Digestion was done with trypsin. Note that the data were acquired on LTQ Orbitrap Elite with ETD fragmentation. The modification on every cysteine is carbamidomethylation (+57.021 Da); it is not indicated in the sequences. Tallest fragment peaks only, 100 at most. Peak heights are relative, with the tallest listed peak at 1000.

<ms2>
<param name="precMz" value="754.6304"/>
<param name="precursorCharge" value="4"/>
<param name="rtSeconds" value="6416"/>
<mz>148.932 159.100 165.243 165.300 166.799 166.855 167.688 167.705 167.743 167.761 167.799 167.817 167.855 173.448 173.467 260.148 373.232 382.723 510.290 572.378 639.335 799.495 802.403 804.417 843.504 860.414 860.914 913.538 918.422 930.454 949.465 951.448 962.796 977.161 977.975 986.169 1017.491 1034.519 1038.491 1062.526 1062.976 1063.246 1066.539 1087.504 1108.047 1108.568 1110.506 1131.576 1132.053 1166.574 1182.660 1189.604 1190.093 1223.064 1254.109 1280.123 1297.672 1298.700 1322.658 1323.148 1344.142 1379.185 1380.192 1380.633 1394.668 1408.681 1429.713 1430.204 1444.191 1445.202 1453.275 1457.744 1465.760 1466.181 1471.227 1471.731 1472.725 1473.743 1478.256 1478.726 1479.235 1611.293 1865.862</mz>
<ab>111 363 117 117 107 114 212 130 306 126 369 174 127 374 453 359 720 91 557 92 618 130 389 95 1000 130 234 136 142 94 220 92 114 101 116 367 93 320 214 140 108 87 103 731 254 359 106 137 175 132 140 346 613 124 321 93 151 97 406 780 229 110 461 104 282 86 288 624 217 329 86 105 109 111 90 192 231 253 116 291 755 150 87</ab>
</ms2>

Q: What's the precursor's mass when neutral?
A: A neutral mass of 3014.492 Da follows from (m/z − 1.00728) × 4.

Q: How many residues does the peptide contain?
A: 26 amino acid residues.

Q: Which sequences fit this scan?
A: LVTQLDRNPGADDNNLNSIFYEHLTR
ID confidence: 0.99
Other candidates: nothing close

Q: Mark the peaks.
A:
159.100	z(1)
260.148	z(2)
373.232	z(3)
510.290	z(4)
572.378	c(5)
639.335	z(5)
802.403	z(6)
843.504	c(7)
860.414	z(14)^2
860.914	z(14)^2 13C
949.465	z(7)
962.796	z(25)^3
977.975	c(18)^2
1034.519	c(19)^2
1087.504	z(19)^2
1108.047	c(20)^2
1182.660	c(11)
1189.604	c(21)^2
1223.064	z(21)^2
1254.109	c(22)^2
1297.672	c(12)
1322.658	c(23)^2
1323.148	c(23)^2 13C
1379.185	c(24)^2
1429.713	c(25)^2
1430.204	c(25)^2 13C

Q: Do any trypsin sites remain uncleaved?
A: 1 found, after R7.

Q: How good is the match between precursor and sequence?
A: We calculate m/z 754.6284, so the error is +2.6 ppm.